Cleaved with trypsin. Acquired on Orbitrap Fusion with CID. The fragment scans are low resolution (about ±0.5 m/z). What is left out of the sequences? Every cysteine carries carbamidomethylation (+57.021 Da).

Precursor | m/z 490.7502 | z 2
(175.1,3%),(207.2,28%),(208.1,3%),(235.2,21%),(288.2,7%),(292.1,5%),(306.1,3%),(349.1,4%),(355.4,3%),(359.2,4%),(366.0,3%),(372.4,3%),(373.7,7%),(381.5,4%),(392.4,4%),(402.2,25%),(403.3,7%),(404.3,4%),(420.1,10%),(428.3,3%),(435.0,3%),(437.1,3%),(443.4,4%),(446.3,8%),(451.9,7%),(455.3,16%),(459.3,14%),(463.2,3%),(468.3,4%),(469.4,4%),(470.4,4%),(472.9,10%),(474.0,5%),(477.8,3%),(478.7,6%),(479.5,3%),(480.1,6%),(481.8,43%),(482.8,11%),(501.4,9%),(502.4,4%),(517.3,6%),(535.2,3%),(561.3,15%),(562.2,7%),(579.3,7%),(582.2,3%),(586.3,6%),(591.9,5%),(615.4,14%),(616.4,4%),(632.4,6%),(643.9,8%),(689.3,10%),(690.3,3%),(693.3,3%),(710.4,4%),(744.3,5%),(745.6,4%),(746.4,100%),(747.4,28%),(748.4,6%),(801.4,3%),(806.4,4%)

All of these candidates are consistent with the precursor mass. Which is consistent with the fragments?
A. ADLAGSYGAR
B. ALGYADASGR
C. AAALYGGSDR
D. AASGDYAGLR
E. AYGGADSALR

AYGGADSALR, option E.

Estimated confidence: 99%
Explained peaks: 746.4 [y8] | 481.8 [p-H2O^2] | 207.2 [a2] | 747.4 [y8 13C] | 402.2 [b5-H2O] | 235.2 [b2] | 455.3 [y9^2] | 561.3 [y5] | 615.4 [y6-NH3] | 689.3 [y7] | 420.1 [b5] | 446.3 [y4] | 288.2 [y2] | 403.3 [b5-H2O 13C] | 562.2 [y5 13C] | 632.4 [y6] | 292.1 [b3] | 616.4 [y6-NH3 13C] | 806.4 [b9] | 359.2 [y3] | 349.1 [b4] | 535.2 [b6] | 175.1 [y1] | 428.3 [y4-H2O] | 690.3 [y7 13C] | 693.3 [b8]